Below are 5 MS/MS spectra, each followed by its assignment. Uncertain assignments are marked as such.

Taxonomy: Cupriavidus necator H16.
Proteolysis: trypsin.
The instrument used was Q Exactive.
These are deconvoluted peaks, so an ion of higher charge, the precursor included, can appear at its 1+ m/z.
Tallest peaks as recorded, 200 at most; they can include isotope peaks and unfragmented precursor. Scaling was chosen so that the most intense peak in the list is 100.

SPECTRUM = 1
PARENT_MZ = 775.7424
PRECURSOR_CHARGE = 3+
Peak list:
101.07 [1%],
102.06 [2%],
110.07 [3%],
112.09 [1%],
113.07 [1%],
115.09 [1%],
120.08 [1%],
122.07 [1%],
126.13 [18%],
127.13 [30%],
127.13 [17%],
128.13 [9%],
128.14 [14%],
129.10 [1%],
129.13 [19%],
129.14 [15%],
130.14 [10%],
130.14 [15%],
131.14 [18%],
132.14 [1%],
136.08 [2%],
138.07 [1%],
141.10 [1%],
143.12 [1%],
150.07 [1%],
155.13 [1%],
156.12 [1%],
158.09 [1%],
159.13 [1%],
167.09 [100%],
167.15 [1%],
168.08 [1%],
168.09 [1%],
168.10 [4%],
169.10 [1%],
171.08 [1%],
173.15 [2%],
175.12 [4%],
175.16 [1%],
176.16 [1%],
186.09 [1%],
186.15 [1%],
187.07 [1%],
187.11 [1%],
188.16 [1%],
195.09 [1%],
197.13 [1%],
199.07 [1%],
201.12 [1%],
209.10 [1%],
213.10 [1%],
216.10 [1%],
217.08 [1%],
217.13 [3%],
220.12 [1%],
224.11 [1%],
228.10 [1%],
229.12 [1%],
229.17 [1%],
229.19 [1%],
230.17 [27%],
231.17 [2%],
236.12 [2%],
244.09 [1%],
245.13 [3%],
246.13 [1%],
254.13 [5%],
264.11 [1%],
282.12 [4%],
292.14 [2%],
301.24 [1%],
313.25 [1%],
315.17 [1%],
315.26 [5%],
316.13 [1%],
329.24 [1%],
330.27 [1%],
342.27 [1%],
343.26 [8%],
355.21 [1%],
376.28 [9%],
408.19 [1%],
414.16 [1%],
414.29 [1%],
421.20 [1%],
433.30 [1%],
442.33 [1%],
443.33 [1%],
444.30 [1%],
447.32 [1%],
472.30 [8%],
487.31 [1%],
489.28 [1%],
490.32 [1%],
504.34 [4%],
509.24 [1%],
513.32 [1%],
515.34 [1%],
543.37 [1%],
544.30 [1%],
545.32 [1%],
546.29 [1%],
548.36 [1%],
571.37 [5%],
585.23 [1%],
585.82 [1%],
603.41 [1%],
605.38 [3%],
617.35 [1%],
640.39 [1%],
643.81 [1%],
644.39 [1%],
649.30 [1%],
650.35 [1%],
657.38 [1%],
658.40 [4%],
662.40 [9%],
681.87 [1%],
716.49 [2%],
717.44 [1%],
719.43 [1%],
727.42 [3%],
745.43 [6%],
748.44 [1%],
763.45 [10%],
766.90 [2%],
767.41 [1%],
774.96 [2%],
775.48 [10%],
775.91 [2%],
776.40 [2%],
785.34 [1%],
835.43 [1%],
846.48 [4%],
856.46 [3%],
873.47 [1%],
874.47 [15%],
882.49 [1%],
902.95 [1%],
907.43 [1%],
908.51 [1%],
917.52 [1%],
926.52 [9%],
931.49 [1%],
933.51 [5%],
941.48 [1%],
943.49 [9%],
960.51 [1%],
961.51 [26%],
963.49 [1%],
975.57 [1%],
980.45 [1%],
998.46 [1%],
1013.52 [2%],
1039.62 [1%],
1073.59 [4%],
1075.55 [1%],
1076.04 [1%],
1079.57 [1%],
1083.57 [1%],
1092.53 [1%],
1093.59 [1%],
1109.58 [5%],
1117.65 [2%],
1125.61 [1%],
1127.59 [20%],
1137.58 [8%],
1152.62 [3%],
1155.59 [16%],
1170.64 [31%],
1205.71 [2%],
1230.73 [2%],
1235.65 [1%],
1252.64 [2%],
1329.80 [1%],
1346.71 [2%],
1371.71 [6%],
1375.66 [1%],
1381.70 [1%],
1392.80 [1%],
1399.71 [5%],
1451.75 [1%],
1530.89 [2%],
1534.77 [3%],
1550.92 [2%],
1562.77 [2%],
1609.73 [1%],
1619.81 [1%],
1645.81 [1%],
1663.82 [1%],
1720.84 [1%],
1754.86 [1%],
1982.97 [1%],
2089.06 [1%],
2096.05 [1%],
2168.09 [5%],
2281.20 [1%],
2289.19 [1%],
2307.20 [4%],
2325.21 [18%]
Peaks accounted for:
- 376.28: y(1)
- 504.34: y(2)
- 605.38: y(3)
- 662.40: y(4)
- 763.45: y(5)
- 926.52: y(6)
- 1073.59: y(7)
- 1170.64: y(8)
- 585.82: y(8)(2+)
- 1451.75: y(10)
- 1754.86: y(13)
- 1982.97: y(15)
- 343.26: b(1)
- 472.30: b(2)
- 571.37: b(3)
- 658.40: b(4)
- 745.43: b(5)
- 874.47: b(6)
- 961.51: b(7)
- 1155.59: b(8)
- 1252.64: b(9)
- 1399.71: b(10)
- 1562.77: b(11)
- 1663.82: b(12)
- 1720.84: b(13)
- 487.31: y(2)-17
- 908.51: y(6)-18
- 1152.62: y(8)-18
- 1346.71: y(9)-18
- 640.39: b(4)-18
- 727.42: b(5)-18
- 856.46: b(6)-18
- 943.49: b(7)-18
- 1137.58: b(8)-18
- 1381.70: b(10)-18
- 1645.81: b(12)-18
- 315.26: a(1)
- 444.30: a(2)
- 543.37: a(3)
- 717.44: a(5)
- 846.48: a(6)
- 933.51: a(7)
- 1127.59: a(8)
- 1371.71: a(10)
- 1534.77: a(11)
- 2325.21: parent
- 169.10: VS-18 internal
- 187.11: VS internal
- 199.07: SE-18 internal
- 201.12: EV-28 internal
- 217.08: SE internal
- 217.13: PF-28 internal
- 229.12: EV internal
- 245.13: PF internal
- 254.13: SH[Carbamidomethyl]-28 internal
- 264.11: SH[Carbamidomethyl]-18 internal
- 282.12: SH[Carbamidomethyl] internal
- 292.14: H[Carbamidomethyl]P internal
- 408.19: PFY internal
- 509.24: PFYT internal
- 101.07: imm Q
- 102.06: imm E
- 110.07: imm H
- 120.08: imm F
- 136.08: imm Y
- 230.17: intact tag
- 126.13: reporter
- 127.13: reporter
- 127.13: reporter
- 128.13: reporter
- 128.14: reporter
- 129.13: reporter
- 129.14: reporter
- 130.14: reporter
- 130.14: reporter
- 131.14: reporter
- 132.14: reporter iso1
- 231.17: intact tag iso1
- 246.13: PF internal iso1
Peptide: [TMT6plex]-IEVSSESH[Carbamidomethyl]PFYTGTQK[TMT6plex] - probable
Mods: a TMT 6/10/11-plex tag on the N-terminus, carbamidomethylation on H8 and a TMT 6/10/11-plex tag on K16
Explained intensity: 69%
Backbone bonds with an ion: 15 of 15
Precursor neutral mass: 2324.205 Da

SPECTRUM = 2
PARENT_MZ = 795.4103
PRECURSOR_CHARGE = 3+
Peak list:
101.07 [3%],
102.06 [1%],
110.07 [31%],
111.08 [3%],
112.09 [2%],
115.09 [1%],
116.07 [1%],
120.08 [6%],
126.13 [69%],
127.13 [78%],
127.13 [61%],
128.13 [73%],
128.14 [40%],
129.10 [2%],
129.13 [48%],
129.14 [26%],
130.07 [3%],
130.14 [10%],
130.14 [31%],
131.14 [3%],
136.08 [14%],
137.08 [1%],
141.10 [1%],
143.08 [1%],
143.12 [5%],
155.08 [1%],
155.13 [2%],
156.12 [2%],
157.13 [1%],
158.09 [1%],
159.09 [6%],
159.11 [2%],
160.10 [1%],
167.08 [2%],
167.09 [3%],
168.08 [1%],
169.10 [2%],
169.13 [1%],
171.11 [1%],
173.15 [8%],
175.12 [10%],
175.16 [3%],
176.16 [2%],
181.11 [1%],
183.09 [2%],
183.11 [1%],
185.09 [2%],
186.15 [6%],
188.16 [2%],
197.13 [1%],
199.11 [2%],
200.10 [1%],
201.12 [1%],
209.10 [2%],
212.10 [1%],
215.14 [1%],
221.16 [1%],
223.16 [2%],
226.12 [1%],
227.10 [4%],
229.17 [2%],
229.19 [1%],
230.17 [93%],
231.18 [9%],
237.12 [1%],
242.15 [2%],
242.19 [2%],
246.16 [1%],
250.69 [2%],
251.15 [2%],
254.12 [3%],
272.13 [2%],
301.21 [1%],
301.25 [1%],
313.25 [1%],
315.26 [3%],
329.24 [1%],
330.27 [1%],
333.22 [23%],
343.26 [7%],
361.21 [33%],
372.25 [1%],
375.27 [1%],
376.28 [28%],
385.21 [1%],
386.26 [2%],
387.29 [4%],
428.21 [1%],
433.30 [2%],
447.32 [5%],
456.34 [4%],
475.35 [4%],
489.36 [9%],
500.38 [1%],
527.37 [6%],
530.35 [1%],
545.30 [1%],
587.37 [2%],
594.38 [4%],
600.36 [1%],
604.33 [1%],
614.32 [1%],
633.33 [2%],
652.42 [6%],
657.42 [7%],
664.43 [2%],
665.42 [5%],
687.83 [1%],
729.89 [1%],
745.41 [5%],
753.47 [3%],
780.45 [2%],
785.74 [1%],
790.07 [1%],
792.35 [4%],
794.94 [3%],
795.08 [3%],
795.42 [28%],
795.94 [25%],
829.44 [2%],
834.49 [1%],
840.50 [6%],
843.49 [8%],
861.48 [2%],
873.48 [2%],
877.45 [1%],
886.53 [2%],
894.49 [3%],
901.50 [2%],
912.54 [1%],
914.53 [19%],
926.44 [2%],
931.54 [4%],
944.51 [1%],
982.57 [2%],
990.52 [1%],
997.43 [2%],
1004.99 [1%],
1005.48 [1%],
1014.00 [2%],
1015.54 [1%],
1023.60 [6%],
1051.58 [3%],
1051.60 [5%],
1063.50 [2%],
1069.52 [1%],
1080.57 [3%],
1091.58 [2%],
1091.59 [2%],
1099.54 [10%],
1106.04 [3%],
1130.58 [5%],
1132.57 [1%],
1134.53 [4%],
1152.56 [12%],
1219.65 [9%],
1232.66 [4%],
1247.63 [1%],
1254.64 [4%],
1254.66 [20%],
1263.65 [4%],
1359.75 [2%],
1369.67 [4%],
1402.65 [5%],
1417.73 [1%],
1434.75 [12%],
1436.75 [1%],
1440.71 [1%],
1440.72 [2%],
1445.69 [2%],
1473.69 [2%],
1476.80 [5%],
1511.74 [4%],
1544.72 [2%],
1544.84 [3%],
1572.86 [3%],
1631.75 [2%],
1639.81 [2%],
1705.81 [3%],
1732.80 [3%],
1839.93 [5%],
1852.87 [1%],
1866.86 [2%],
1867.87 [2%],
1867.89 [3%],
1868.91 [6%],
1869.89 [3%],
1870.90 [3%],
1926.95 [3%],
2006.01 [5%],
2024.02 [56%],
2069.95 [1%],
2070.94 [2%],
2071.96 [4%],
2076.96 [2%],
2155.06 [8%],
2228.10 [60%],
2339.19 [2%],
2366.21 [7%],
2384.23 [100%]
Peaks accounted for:
- 376.28: y(1)
- 489.36: y(2)
- 652.42: y(3)
- 753.47: y(4)
- 840.50: y(5)
- 982.57: y(7)
- 1232.66: y(9)
- 1369.67: y(10)
- 1440.72: y(11)
- 1511.74: y(12)
- 1639.81: y(13)
- 1839.93: y(15)
- 1926.95: y(16)
- 2024.02: y(17)
- 361.21: b(1)
- 545.30: b(3)
- 745.41: b(5)
- 873.48: b(6)
- 944.51: b(7)
- 1015.54: b(8)
- 1152.56: b(9)
- 1402.65: b(11)
- 1473.69: b(12)
- 1544.72: b(13)
- 1631.75: b(14)
- 1732.80: b(15)
- 1051.60: y(8)-18
- 2006.01: y(17)-18
- 614.32: b(4)-18
- 1134.53: b(9)-18
- 333.22: a(1)
- 1445.69: a(12)
- 2384.23: parent
- 254.12: PSS-18 internal
- 272.13: PSS internal
- 385.21: PSSL internal
- 101.07: imm Q
- 136.08: imm Y
- 230.17: intact tag
- 126.13: reporter
- 127.13: reporter
- 127.13: reporter
- 128.13: reporter
- 128.14: reporter
- 129.13: reporter
- 129.14: reporter
- 130.14: reporter
- 130.14: reporter
- 131.14: reporter
- 137.08: imm Y iso1
- 231.18: intact tag iso1
Peptide: [TMT6plex]-MPSSLQAADYSAASTYLK[TMT6plex], carrying a sodium ion in place of a proton (+21.982 Da) at an undetermined site - probable
Precursor neutral mass: 2383.209 Da

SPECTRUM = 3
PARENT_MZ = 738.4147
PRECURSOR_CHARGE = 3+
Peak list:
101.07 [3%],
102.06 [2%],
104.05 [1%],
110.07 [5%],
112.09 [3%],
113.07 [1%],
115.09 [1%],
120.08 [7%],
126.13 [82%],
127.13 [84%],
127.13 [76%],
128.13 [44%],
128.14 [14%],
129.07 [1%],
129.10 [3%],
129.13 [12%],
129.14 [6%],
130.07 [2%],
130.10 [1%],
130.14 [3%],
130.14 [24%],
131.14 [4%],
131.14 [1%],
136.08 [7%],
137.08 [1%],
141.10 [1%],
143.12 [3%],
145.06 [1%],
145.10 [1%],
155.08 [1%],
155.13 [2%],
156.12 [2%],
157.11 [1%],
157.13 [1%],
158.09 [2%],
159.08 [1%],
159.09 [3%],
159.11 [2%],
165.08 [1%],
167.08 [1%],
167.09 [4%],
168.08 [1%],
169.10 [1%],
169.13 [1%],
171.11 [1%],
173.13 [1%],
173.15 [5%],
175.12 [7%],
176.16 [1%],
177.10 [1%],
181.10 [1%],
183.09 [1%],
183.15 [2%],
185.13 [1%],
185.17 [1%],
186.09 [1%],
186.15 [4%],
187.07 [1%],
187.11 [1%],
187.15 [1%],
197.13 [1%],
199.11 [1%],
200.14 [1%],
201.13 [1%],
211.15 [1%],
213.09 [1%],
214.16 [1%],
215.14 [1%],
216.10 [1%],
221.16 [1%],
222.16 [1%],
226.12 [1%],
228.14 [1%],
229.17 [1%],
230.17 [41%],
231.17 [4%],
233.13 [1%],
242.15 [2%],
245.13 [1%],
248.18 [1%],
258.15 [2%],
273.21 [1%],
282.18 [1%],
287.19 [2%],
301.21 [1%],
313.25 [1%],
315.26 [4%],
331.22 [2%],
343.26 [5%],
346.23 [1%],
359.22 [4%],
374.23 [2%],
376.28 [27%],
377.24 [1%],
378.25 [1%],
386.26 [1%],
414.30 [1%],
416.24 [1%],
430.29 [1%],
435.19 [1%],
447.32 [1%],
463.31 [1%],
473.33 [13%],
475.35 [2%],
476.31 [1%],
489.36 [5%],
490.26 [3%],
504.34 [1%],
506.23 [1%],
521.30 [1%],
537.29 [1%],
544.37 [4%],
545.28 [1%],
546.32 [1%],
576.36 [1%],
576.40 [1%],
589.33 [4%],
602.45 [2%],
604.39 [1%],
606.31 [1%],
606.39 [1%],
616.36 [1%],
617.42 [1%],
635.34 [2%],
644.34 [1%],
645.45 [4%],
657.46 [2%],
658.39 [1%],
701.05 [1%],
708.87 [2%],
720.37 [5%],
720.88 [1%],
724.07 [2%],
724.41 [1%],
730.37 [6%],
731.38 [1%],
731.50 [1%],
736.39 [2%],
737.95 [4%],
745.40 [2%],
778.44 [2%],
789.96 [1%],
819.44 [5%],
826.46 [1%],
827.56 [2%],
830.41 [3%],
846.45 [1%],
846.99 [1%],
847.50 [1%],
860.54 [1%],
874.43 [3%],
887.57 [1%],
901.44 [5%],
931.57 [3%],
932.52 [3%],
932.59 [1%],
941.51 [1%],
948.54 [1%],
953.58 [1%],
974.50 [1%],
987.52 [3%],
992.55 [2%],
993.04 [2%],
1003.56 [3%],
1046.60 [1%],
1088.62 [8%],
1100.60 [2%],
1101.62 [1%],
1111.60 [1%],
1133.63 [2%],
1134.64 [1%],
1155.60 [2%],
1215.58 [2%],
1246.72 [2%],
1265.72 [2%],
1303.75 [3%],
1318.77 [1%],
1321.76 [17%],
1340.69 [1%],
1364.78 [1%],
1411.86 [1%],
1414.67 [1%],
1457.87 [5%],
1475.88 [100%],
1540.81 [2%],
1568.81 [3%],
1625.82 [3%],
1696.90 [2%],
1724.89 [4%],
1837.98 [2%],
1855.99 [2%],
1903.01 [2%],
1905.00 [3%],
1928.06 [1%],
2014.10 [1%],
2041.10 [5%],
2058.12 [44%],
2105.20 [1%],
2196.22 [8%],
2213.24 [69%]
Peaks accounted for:
- 376.28: y(1)
- 489.36: y(2)
- 645.45: y(4)
- 1265.72: y(10)
- 1364.78: y(11)
- 789.96: y(13)(2+)
- 846.99: y(14)(2+)
- 287.19: b(1)
- 374.23: b(2)
- 521.30: b(3)
- 635.34: b(4)
- 736.39: b(5)
- 948.54: b(7)
- 1133.63: b(9)
- 1568.81: b(13)
- 1625.82: b(14)
- 1724.89: b(15)
- 1837.98: b(16)
- 346.23: a(2)
- 1540.81: a(13)
- 1696.90: a(15)
- 2213.24: parent
- 101.07: imm Q
- 120.08: imm F
- 230.17: intact tag
- 126.13: reporter
- 127.13: reporter
- 127.13: reporter
- 128.13: reporter
- 128.14: reporter
- 129.13: reporter
- 129.14: reporter
- 130.14: reporter
- 130.14: reporter
- 131.14: reporter
- 131.14: reporter
- 231.17: intact tag iso1
- 847.50: y(14)(2+) iso1
Peptide: [TMT6plex]-GSFNTIVGQQGVEGVIK[TMT6plex] and a sodium ion in place of a proton (+21.982 Da), position not fixed by the fragments - possible
Precursor neutral mass: 2212.222 Da

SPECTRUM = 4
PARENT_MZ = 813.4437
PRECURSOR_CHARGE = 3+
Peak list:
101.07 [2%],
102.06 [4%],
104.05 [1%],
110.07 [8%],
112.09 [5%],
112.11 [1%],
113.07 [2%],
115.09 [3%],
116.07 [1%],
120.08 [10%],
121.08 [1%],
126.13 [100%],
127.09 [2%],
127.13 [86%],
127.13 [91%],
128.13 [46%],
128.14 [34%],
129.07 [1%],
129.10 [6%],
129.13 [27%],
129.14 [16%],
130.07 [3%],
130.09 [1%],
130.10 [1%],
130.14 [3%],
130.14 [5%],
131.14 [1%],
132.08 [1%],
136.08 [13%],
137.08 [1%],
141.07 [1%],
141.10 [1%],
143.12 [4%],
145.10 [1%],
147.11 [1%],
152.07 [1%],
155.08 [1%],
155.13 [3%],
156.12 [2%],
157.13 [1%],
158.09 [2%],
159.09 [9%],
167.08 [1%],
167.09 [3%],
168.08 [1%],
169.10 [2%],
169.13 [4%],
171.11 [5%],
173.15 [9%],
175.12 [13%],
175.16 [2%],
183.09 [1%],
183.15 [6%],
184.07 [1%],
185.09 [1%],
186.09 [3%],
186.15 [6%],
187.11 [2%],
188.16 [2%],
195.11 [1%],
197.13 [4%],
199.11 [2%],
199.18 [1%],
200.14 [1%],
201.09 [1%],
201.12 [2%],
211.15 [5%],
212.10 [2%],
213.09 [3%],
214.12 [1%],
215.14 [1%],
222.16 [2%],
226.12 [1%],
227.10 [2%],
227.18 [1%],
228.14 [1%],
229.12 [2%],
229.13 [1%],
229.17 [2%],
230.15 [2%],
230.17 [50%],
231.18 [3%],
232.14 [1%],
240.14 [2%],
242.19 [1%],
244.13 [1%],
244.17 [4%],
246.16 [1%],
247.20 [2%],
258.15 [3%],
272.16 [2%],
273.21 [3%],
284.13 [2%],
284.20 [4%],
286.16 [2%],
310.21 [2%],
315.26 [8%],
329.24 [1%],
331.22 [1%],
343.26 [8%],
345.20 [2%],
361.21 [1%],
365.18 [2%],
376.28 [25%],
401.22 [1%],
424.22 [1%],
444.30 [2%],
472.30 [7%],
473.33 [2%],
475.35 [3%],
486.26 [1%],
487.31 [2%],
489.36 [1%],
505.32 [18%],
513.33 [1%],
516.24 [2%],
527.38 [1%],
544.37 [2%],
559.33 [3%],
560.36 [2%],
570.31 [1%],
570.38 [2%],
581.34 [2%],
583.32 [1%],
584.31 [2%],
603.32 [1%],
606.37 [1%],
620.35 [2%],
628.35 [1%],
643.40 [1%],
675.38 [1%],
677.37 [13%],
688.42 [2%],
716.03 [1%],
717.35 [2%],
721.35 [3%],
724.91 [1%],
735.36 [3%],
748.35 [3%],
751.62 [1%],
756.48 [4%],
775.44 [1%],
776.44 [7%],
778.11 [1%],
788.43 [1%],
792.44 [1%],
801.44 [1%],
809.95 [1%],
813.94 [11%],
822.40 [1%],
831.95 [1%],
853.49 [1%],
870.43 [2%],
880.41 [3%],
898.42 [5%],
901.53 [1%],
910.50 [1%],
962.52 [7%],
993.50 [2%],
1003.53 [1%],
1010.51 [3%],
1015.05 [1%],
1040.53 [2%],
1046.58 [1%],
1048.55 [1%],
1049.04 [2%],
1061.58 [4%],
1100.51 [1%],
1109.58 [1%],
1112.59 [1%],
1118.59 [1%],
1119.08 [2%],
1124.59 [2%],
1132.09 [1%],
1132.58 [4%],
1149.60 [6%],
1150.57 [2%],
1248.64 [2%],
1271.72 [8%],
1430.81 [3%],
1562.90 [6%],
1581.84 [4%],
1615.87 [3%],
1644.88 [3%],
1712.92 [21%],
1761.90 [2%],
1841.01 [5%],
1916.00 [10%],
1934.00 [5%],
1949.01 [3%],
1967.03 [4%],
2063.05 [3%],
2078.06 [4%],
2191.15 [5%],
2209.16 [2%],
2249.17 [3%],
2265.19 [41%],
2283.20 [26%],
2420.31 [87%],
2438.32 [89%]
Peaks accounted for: none made
Peptide: unidentified
Precursor neutral mass: 2437.309 Da

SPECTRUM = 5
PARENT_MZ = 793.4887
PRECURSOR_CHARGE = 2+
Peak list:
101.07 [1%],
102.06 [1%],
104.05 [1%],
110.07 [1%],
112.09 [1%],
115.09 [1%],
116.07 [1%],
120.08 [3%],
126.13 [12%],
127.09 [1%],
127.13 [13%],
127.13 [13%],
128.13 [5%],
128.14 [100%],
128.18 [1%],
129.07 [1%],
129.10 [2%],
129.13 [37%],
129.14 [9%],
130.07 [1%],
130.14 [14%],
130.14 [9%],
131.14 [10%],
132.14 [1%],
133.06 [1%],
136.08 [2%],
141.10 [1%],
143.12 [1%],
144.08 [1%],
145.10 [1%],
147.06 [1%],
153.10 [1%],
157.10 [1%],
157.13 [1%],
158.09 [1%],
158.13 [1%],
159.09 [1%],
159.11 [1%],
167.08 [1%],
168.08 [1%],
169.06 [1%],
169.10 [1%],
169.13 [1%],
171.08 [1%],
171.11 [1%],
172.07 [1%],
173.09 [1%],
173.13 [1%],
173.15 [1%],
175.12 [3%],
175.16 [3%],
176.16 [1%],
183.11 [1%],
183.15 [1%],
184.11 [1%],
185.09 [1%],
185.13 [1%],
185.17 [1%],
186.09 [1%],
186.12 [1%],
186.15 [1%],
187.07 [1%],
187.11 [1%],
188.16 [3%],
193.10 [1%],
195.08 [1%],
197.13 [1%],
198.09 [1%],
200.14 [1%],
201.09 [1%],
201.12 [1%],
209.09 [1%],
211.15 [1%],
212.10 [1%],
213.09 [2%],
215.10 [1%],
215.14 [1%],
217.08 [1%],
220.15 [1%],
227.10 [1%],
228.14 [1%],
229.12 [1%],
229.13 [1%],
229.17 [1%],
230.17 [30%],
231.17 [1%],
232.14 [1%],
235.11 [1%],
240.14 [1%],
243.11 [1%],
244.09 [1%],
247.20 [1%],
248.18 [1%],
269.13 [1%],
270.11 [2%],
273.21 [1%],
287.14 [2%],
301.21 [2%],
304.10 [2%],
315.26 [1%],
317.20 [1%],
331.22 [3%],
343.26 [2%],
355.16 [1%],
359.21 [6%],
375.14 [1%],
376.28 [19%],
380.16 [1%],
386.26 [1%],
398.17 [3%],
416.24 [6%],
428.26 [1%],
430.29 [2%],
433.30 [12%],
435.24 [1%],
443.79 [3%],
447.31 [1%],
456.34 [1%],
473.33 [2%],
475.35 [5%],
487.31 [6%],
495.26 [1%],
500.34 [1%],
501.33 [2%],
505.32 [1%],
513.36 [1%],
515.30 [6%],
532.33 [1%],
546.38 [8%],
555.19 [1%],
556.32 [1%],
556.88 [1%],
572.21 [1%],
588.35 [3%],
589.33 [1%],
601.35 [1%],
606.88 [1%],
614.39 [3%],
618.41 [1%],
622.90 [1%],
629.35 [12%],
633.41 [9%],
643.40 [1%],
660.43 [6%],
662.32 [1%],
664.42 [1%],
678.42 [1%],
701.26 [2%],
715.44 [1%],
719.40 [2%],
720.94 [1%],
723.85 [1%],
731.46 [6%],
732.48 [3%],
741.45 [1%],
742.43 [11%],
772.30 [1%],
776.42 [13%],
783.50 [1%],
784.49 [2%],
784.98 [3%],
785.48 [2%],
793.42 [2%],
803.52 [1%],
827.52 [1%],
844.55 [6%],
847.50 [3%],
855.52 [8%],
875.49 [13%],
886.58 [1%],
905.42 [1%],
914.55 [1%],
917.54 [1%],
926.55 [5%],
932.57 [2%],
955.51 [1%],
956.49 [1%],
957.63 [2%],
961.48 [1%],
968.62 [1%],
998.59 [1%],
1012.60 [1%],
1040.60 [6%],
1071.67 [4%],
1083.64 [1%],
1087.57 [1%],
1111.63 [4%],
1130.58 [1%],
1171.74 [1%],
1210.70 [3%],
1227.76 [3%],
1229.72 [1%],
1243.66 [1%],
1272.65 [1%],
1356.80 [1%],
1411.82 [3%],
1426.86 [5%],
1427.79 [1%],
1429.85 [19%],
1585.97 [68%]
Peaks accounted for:
- 376.28: y(1)
- 475.35: y(2)
- 546.38: y(3)
- 660.43: y(4)
- 731.46: y(5)
- 844.55: y(6)
- 957.63: y(7)
- 1071.67: y(8)
- 1227.76: y(10)
- 614.39: y(10)(2+)
- 359.21: b(1)
- 416.24: b(2)
- 515.30: b(3)
- 629.35: b(4)
- 742.43: b(5)
- 855.52: b(6)
- 926.55: b(7)
- 1040.60: b(8)
- 1111.63: b(9)
- 1210.70: b(10)
- 643.40: y(4)-17
- 827.52: y(6)-17
- 331.22: a(1)
- 487.31: a(3)
- 601.35: a(4)
- 1012.60: a(8)
- 1083.64: a(9)
- 784.49: parent-18(2+)
- 784.98: parent-17(2+)
- 1585.97: parent
- 102.06: imm E
- 230.17: intact tag
- 126.13: reporter
- 127.13: reporter
- 127.13: reporter
- 128.13: reporter
- 128.14: reporter
- 129.13: reporter
- 129.14: reporter
- 130.14: reporter
- 130.14: reporter
- 131.14: reporter
- 132.14: reporter iso1
- 231.17: intact tag iso1
- 785.48: parent-17(2+) iso1
Peptide: [TMT6plex]-EGVNILANAVK[TMT6plex] - confident
Mods: a TMT 6/10/11-plex tag on the N-terminus and a TMT 6/10/11-plex tag on K11
Explained intensity: 69%
Backbone bonds with an ion: 10 of 10
Precursor neutral mass: 1584.963 Da
Peptide ends: one end was not made by the enzyme